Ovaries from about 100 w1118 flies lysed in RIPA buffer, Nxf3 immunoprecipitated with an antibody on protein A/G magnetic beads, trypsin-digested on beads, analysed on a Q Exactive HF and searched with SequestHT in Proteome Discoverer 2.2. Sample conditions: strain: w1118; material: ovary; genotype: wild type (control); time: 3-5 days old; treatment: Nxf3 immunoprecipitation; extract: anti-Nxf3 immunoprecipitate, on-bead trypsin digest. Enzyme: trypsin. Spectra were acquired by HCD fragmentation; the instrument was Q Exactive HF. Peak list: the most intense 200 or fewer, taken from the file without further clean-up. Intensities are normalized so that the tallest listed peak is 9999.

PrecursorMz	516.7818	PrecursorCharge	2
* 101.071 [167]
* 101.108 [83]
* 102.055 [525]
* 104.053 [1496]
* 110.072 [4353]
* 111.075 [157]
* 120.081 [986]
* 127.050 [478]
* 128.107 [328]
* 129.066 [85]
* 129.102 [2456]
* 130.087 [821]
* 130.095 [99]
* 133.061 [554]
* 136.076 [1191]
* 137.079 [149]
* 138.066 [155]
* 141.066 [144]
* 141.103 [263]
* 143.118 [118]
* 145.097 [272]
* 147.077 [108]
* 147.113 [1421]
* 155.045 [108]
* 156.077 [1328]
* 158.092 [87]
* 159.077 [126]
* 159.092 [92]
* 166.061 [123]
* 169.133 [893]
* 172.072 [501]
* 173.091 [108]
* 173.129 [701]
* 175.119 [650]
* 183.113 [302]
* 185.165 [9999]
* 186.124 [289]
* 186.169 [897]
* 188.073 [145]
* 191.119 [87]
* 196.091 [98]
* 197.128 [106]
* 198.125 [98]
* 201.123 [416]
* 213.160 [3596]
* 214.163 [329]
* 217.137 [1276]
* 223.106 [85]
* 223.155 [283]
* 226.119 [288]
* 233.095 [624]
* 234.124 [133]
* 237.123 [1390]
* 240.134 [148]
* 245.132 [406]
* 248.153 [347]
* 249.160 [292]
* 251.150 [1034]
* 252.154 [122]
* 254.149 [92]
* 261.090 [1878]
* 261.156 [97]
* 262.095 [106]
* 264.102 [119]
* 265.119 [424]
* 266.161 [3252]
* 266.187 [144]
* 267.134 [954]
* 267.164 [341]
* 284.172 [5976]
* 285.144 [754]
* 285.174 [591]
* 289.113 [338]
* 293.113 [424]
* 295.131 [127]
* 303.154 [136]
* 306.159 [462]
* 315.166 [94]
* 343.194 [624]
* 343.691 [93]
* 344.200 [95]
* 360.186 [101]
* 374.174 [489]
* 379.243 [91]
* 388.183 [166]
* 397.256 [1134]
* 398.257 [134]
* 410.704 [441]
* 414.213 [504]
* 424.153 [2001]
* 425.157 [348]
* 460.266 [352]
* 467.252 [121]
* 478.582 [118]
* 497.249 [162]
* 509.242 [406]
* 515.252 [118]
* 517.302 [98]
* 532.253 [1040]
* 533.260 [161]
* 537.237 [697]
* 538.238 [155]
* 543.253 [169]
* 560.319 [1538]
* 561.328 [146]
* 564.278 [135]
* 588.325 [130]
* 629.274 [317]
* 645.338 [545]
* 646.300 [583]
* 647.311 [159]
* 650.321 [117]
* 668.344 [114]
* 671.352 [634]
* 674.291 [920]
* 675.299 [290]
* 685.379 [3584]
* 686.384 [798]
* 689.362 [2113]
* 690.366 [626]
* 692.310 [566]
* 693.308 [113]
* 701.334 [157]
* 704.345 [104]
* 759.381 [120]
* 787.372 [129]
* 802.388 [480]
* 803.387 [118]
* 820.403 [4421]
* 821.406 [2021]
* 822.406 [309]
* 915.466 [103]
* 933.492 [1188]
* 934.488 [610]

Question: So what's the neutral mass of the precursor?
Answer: A neutral mass of 1031.549 Da follows from (m/z − 1.00728) × 2.

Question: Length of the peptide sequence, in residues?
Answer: 8 residues.

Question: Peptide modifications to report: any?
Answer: None.

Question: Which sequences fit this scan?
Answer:
  VLMEYIHK 99%

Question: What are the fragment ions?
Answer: 101.11 immonium K | 102.06 immonium E | 104.05 immonium M | 110.07 immonium H | 111.08 immonium H 13C | 129.10 y1-H2O+ | 130.09 y1-NH3+ | 136.08 immonium Y | 137.08 immonium Y 13C | 147.11 y1+ | 185.17 a2+ | 186.17 a2+ 13C | 213.16 b2+ | 214.16 b2+ 13C | 217.14 int(LM-CO) | 223.16 int(IH-CO) | 233.10 int(ME-CO) | 245.13 int(LM) | 251.15 int(IH) | 252.15 int(IH) 13C | 261.09 int(ME) | 262.10 int(ME) 13C | 265.12 int(EY-CO) | 266.16 y2-H2O+ | 267.16 y2-H2O+ 13C | 284.17 y2+ | 285.17 y2+ 13C | 293.11 int(EY) | 374.17 int(LME) | 379.24 y3-H2O+ | 397.26 y3+ | 398.26 y3+ 13C | 410.70 y6++ | 414.21 int(YIH) | 424.15 int(MEY) | 425.16 int(MEY) 13C | 467.25 y7++ | 537.24 int(LMEY) | 538.24 int(LMEY) 13C | 543.25 int(EYIH) | 560.32 y4+ | 671.35 y5-H2O+ | 689.36 y5+ | 690.37 y5+ 13C | 802.39 y6-H2O+ | 803.39 y6-H2O+ 13C | 820.40 y6+ | 821.41 y6+ 13C | 822.41 y6+ 13C2 | 933.49 y7+ | 934.49 y7+ 13C

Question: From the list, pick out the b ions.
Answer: b2.

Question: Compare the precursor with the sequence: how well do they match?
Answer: With a calculated m/z of 516.7810, the error comes to +1.6 ppm.

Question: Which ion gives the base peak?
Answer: The peak at m/z 185.165 belongs to a2+, i.e. the first 2 residues (VL), charge 1+, minus CO.